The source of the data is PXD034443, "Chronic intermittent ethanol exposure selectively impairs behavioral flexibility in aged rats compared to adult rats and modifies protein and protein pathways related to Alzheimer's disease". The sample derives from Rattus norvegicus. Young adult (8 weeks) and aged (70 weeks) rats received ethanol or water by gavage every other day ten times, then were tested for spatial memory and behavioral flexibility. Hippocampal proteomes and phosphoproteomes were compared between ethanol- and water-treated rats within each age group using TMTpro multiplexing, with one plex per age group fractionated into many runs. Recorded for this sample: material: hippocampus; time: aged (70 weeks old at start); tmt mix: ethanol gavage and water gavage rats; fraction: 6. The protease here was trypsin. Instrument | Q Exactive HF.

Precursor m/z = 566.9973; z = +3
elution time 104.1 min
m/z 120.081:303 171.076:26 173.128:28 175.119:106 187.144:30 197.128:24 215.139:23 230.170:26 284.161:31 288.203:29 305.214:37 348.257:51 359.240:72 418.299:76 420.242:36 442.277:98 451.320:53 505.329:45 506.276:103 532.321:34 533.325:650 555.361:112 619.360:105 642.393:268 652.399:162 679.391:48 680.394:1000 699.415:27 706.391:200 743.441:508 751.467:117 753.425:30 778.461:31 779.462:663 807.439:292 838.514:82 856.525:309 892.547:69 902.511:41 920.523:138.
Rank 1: (+304.21)-LDFVLTSLM(+15.99)ALR
How sure: almost certain
Mods: a TMTpro tag on the N-terminus and oxidation on M9 | Calculated monoisotopic mass: 1697.9711 Da | Intensity explained: 92% | Backbone bonds with an ion: 11 of 11 | Organism: Rattus norvegicus | Residues the ladder does not order: none
Peak assignments:
m/z 120.081:303 [imm F] 171.076:26 [?] 173.128:28 [?] 175.119:106 [y1] 187.144:30 [int. LT-CO] 197.128:24 [int. LT-H2O] 215.139:23 [int. LT] 230.170:26 [?] 284.161:31 [?] 288.203:29 [y2] 305.214:37 [whole tag] 348.257:51 [?] 359.240:72 [y3] 418.299:76 [b1] 420.242:36 [?] 442.277:98 [y4-CH4SO] 451.320:53 [?] 505.329:45 [a2] 506.276:103 [y4] 532.321:34 [?] 533.325:650 [b2] 555.361:112 [y5-CH4SO] 619.360:105 [y5] 642.393:268 [y6-CH4SO] 652.399:162 [a3] 679.391:48 [?] 680.394:1000 [b3] 699.415:27 [?] 706.391:200 [y6] 743.441:508 [y7-CH4SO] 751.467:117 [a4] 753.425:30 [?] 778.461:31 [?] 779.462:663 [b4] 807.439:292 [y7] 838.514:82 [?] 856.525:309 [y8-CH4SO] 892.547:69 [b5] 902.511:41 [y8-H2O] 920.523:138 [y8].